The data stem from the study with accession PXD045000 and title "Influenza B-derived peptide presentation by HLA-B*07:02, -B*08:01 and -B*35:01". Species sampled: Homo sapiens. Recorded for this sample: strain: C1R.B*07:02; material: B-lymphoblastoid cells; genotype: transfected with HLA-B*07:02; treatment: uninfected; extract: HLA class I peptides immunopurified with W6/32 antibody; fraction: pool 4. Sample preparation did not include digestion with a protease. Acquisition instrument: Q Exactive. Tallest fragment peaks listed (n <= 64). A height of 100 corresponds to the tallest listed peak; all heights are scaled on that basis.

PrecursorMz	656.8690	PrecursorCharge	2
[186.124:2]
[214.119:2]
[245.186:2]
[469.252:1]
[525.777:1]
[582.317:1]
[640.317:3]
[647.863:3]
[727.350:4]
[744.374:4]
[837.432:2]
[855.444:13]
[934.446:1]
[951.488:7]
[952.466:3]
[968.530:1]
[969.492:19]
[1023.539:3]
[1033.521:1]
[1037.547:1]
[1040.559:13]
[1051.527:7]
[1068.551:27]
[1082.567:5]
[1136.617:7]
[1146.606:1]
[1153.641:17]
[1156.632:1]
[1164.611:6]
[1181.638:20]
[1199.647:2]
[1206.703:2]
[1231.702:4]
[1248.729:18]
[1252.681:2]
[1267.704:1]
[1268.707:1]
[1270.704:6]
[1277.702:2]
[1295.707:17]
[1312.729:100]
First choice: SPRQGNSKNVLL [99%]
PTMs: none | Chemical formula: C55H97N19O18 | Precursor mass error: -1.9 ppm | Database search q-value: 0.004 | Protein's organism: Homo sapiens | Order not shown by the fragments: S1-Q4, G5-N6
Annotation:
- prec, 1312.729
- b10, 1068.551
- b11, 1181.638
- b9, 969.492
- a11, 1153.641
- b8, 855.444
- a10, 1040.559
- b10-NH3, 1051.527
- b11-NH3, 1164.611
- b7, 727.350
- prec-H2O++, 647.863
- b9-NH3, 952.466
- b6, 640.317
- b8-H2O, 837.432
- y2, 245.186
- b10-H2O++, 525.777
- b4, 469.252
- b11-H2O++, 582.317